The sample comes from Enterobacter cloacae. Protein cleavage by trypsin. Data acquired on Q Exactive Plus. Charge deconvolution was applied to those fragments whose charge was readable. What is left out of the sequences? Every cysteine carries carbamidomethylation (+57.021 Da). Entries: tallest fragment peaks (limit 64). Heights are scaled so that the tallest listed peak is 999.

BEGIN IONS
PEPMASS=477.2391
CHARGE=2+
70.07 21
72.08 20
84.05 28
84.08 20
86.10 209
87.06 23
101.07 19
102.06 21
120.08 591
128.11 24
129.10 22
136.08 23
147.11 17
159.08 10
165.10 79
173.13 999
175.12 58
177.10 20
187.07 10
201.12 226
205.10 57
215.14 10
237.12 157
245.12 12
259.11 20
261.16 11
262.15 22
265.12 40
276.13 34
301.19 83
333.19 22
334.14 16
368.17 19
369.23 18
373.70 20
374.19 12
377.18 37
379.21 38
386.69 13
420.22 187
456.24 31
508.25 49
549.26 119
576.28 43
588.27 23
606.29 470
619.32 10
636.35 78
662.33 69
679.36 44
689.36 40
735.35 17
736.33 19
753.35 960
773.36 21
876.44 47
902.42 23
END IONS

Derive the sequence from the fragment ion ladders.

The precursor, m/z 477.2391 with charge state 2+, has neutral mass 952.464 Da.

The y ladder begins at 19.018 (water plus a proton) and is read from the C-terminus:
y1 175.12: +156.10 = R
y2 262.15: +87.03 = S
y3 333.19: +71.04 = A
y4 420.22: +87.03 = S
y5 549.26: +129.04 = E
y6 606.29: +57.03 = G
y7 753.35: +147.06 = F
From the last y ion to the whole peptide (MH+): 200.12 = a gap (could be L/I + S, or T + V, in either order)

Sequence with mass gaps: <gap 200.12>FGESASR.

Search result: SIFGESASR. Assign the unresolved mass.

200.12: SI, 200.116 by calculation
Calculated mass 952.461 Da; observed 952.464 Da.

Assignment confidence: 99%
Peak labels:
* 84.05 = imm. E-H2O
* 86.10 = imm. L/I
* 102.06 = imm. E
* 120.08 = imm. F
* 159.08 = internal SA
* 173.13 = a2
* 175.12 = y1
* 177.10 = internal FG-CO
* 187.07 = internal GE
* 201.12 = b2
* 205.10 = internal FG
* 245.12 = y2-NH3
* 261.16 = internal IF
* 262.15 = y2
* 333.19 = y3
* 334.14 = internal FGE
* 368.17 = y7-H2O++
* 377.18 = y7++
* 420.22 = y4
* 549.26 = y5
* 588.27 = y6-H2O
* 606.29 = y6
* 735.35 = y7-H2O
* 736.33 = y7-NH3
* 753.35 = y7